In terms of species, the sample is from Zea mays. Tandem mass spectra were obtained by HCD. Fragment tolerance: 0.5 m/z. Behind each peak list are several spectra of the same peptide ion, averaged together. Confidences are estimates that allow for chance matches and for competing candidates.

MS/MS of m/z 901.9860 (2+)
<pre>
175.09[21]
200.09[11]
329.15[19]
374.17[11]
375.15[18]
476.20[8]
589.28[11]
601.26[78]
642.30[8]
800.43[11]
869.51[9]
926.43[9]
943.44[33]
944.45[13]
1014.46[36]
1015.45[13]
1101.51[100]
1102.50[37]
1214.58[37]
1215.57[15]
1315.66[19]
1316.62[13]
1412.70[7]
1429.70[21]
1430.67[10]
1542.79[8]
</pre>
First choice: IFLNTLSAQTLPEEAR
How sure: 99%
Modifications: none
Elemental formula: C80H131N21O26
Calculated monoisotopic mass: 1801.9574 Da
Matched intensity: 89%
Peak labels:
<pre>
175.09[21] <y1>
200.09[11] <unknown>
329.15[19] <unknown>
374.17[11] <b3>
375.15[18] <y3>
476.20[8] <unknown>
589.28[11] <b5>
601.26[78] <y5>
642.30[8] <unknown>
800.43[11] <unknown>
869.51[9] <unknown>
926.43[9] <y8-NH3>
943.44[33] <y8>
944.45[13] <y8 M+1>
1014.46[36] <y9>
1015.45[13] <y9 M+1>
1101.51[100] <y10>
1102.50[37] <y10 M+1>
1214.58[37] <y11>
1215.57[15] <y11 M+1>
1315.66[19] <y12>
1316.62[13] <y12 M+1>
1412.70[7] <y13-NH3>
1429.70[21] <y13>
1430.67[10] <y13 M+1>
1542.79[8] <y14>
</pre>